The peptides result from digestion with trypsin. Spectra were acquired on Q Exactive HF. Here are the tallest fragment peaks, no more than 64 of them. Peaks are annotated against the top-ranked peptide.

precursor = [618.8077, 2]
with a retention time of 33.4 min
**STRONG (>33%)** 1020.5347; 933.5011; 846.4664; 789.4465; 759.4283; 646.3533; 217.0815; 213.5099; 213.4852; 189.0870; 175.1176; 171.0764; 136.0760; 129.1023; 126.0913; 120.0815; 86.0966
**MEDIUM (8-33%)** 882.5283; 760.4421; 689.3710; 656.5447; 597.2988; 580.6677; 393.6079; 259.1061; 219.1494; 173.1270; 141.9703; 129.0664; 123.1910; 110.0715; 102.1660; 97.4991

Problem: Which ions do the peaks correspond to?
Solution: immonium L/I = 86.10, y1 = 175.12, a2 = 189.09, b2 = 217.08, y6 = 646.35, y7 = 759.43, y8 = 846.47, y9 = 933.50, y10 = 1020.53

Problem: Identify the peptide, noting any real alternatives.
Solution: TDSSSLSAEAIR
Conf.: high
Lower-ranked matches: none

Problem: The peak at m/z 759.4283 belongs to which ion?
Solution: The m/z 759.4283 peak is y7, meaning the last 7 residues (LSAEAIR), charge 1+.

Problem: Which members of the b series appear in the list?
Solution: b2.